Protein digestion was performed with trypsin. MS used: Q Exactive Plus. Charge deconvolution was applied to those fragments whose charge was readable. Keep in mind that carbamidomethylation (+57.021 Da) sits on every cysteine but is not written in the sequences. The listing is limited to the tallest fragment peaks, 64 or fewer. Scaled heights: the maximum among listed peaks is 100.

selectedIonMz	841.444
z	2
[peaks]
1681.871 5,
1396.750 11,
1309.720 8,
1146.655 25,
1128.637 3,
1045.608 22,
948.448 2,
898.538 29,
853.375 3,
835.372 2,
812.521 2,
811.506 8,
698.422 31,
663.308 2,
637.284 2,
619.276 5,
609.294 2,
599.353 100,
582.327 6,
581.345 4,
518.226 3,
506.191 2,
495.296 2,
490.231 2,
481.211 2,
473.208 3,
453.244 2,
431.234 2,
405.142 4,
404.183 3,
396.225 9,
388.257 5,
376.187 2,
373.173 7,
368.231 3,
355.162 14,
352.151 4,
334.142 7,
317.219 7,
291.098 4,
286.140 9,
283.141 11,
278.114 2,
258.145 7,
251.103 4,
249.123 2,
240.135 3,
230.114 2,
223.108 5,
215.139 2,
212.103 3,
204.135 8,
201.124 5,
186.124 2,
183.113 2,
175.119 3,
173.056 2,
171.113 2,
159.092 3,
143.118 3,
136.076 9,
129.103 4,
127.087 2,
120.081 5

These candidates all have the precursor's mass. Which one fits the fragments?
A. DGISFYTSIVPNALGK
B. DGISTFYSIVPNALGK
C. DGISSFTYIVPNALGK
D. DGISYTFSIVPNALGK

Candidate D. Number of matched b and y ions: 12 for A, 12 for B, 11 for C and 15 for D.

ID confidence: 99%
Fragment ions: 599.353 y(6), 698.422 y(7), 898.538 y(9), 1146.655 y(11), 1045.608 y(10), 355.162 b(4)-H2O, 283.141 internal PNA, 1396.750 y(13), 286.140 b(3), 136.076 Imm-Y, 396.225 internal PNAL, 204.135 y(2), 811.506 y(8), 1309.720 y(12), 258.145 a(3), 373.173 b(4), 334.142 internal SYT-H2O, 317.219 y(3), 582.327 y(6)-NH3, 388.257 y(4), 201.124 internal IS, 619.276 b(6)-H2O, 120.081 Imm-F, 223.108 internal SY-CO, 251.103 internal SY, 129.103 y(1)-H2O, 352.151 internal SYT, 1128.637 y(11)-H2O, 212.103 internal PN, 853.375 b(8)-H2O, 518.226 b(5)-H2O, 143.118 internal GI-CO, 637.284 b(6), 609.294 a(6), 453.244 internal PNALG, 171.113 internal GI, 173.056 b(2), 249.123 internal TF, 186.124 y(2)-H2O, 183.113 internal IS-H2O